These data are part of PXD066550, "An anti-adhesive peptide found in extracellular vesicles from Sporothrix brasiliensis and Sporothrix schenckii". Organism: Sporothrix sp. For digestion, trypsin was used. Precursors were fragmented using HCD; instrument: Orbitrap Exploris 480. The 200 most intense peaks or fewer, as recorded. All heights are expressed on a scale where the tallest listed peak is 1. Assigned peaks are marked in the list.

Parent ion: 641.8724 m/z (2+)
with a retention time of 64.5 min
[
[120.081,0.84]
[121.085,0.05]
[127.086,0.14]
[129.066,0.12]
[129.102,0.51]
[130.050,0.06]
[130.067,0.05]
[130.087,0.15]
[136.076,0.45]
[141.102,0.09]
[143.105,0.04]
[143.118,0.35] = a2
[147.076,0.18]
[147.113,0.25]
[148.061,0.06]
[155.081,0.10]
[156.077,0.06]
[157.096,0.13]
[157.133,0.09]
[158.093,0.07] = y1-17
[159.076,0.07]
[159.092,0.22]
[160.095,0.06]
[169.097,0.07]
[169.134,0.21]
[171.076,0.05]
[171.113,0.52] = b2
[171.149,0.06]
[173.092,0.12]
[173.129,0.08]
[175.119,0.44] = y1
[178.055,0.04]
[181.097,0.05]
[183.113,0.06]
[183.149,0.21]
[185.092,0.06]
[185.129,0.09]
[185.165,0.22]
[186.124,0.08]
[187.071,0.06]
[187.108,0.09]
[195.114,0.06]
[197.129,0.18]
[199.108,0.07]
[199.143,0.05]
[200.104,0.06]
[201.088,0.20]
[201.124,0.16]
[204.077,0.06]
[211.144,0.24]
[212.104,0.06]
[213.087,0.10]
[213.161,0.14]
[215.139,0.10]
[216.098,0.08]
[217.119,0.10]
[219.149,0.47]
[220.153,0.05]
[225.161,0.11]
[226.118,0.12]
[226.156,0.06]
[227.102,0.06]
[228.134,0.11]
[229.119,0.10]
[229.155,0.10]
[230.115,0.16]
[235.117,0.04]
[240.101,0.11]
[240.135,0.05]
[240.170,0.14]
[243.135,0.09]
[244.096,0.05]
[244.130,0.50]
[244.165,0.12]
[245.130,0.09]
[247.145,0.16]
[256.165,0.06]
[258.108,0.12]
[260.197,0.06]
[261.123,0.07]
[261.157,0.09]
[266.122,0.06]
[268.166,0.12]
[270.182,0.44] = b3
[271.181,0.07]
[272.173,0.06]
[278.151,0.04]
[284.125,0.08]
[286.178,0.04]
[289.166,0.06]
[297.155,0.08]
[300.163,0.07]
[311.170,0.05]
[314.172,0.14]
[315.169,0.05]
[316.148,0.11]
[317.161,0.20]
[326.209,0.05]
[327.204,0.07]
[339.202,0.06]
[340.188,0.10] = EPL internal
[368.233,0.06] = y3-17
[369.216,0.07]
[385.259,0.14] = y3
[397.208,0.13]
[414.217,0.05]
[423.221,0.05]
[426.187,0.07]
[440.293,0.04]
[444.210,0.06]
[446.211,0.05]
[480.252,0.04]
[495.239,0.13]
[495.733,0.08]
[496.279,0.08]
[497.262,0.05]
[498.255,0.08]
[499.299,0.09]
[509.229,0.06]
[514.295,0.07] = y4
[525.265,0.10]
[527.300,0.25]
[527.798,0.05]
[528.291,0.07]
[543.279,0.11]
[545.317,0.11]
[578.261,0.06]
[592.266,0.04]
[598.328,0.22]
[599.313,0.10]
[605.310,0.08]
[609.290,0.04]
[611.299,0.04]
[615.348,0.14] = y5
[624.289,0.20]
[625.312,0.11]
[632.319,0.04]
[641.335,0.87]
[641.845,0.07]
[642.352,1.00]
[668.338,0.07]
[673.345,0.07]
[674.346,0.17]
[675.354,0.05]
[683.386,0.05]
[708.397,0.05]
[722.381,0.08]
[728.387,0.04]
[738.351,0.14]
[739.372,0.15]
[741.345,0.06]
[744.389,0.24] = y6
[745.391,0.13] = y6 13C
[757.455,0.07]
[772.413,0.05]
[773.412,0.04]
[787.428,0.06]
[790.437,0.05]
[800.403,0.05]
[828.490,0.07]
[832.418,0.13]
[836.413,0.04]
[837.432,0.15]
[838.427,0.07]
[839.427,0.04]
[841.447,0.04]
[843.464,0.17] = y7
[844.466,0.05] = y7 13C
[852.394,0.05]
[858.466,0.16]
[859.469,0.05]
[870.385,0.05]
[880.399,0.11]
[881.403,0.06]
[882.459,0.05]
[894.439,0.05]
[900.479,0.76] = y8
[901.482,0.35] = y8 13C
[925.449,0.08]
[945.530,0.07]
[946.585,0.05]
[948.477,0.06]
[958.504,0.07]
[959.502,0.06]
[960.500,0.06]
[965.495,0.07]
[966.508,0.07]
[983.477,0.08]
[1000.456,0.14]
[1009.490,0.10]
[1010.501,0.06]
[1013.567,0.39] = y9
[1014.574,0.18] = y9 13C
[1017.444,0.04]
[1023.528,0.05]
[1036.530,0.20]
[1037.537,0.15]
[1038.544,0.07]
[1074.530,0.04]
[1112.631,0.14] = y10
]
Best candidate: AVVLGVETEPLR, 99%
Mods: none
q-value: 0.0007